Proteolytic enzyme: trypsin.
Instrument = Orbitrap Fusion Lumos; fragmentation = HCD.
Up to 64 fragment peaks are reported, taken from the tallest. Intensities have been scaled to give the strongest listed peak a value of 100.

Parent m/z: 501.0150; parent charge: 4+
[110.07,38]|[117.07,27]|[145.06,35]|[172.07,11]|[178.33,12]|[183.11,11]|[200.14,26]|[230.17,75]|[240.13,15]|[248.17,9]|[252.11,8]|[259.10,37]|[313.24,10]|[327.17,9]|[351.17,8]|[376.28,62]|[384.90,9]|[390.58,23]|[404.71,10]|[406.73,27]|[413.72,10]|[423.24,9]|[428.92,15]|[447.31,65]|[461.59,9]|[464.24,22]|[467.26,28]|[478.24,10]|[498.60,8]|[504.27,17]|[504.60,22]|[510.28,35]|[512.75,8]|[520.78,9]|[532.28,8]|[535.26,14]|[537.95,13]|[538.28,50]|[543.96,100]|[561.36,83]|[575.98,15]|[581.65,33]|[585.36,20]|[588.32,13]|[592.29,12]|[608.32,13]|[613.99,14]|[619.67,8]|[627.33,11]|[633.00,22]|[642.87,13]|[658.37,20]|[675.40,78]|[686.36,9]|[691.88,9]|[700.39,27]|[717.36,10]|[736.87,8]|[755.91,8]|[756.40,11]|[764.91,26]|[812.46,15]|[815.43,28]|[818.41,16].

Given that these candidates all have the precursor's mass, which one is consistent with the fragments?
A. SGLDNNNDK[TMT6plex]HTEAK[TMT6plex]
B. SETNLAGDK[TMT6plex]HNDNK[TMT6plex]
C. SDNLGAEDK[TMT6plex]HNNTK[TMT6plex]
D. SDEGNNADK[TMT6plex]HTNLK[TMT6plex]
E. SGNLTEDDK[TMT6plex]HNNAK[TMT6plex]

(E)

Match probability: 99%
Peak assignments: y(1) 376.28; y(2) 447.31; y(3) 561.36; y(4) 675.40; y(5) 812.46; y(5)^2 406.73; y(6)^2 585.36; y(6)^3 390.58; y(7)^2 642.87; y(7)^3 428.92; y(8)^2 700.39; y(8)^3 467.26; y(9)^2 764.91; y(9)^3 510.28; y(10)^2 815.43; y(10)^3 543.96; y(11)^3 581.65; y(12)^3 619.67; b(2) 145.06; b(3) 259.10; y(4)-NH3 658.37; y(8)-NH3^2 691.88; y(9)-H2O^2 755.91; y(9)-NH3^2 756.40; a(2) 117.07; internal GN 172.07; internal HN 252.11; internal DDK[TMT6plex] 588.32; internal EDDK[TMT6plex] 717.36; imm(H) 110.07; cleaved tag 230.17